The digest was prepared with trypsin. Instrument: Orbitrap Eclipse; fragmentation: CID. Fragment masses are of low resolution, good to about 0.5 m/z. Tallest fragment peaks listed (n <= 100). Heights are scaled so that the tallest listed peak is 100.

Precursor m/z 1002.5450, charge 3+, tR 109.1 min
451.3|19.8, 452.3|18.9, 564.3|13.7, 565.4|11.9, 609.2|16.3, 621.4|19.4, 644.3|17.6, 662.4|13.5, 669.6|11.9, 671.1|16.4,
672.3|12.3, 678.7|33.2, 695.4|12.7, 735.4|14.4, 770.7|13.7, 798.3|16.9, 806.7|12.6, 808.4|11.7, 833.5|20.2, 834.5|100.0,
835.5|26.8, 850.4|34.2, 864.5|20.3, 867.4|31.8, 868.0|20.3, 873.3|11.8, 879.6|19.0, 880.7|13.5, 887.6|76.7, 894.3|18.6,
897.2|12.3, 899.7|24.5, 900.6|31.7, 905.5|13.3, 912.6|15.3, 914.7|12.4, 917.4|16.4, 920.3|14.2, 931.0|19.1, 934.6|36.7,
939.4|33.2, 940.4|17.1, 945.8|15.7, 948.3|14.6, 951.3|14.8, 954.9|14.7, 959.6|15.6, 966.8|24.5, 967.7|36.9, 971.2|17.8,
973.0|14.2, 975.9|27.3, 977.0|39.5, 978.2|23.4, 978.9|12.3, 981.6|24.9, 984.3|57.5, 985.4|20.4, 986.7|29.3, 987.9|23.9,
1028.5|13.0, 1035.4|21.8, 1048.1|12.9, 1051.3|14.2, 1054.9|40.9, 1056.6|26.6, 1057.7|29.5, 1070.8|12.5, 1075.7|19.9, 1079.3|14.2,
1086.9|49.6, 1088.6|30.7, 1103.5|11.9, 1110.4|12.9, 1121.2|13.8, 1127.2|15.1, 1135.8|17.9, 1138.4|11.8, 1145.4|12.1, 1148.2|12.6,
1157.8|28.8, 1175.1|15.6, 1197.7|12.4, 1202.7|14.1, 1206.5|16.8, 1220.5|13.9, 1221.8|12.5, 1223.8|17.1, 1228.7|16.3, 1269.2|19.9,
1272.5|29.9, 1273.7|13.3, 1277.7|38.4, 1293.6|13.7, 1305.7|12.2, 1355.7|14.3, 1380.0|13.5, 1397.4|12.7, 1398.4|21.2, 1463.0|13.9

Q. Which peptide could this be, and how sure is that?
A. [TMTpro]-FPDGIPLLDPIDDMGIQDQGLK[TMTpro] [0.99]

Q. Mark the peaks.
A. 834.5: b5+, 1086.9: y17++, 1277.7: y21++, 867.4: y13++, 1157.8: b8+, 835.5: b5+ isotope, 981.6: y15++, 864.5: y5+, 451.3: y1+, 621.4: y3+, 951.3: b15++, 564.3: y2+, 1293.6: y9+, 1221.8: b20++